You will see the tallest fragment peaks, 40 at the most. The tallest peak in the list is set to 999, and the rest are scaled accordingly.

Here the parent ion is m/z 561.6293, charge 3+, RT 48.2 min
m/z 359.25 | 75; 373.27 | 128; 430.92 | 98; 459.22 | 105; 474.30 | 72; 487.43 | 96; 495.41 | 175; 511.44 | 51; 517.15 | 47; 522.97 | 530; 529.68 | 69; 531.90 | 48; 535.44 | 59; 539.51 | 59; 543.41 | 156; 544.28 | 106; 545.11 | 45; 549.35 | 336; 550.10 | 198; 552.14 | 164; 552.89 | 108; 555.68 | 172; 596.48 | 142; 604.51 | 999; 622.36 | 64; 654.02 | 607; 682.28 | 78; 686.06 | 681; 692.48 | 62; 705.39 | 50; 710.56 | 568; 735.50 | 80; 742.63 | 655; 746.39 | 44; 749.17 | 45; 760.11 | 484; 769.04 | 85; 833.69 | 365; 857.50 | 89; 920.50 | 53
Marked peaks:
ion	m/z
y3	359.25
y6^2	373.27
y7^2	430.92
b4-17	459.22
y4	474.30
y8^2	487.43
y12^3	495.41
y9^2	522.97
p-18^3	555.68
b10-18^2	596.48
y10^2	604.51
b5-17	622.36
b11-18^2	654.02
y11^2	686.06
b6-18	692.48
b12-18^2 or b6	710.56
y12^2	742.63
b13-18^2	760.11
b13^2 or y13-18^2	769.04
b8-18	920.50
Interpretation: QALYYAIDRDDLVK
ID confidence: confident
Chemical formula: C76H119N19O24
Precursor mass error: -0.9 ppm
Intensity explained: 73%
Cleavages seen: 9 of 13
Neutral mass: 1681.866 Da

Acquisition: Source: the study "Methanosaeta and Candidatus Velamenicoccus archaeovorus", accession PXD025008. Experimental condition: run type: fraction series; organism: Methanosaeta and Candidatus Velamenicoccus archaeovorus (enrichment culture); material: cells; medium: methanogenic medium with limonene as carbon source; fraction: gel slice 10. Digest: trypsin. Which instrument and fragmentation? LTQ Orbitrap Velos and CID. MS2 resolution: low (0.5 m/z tolerance).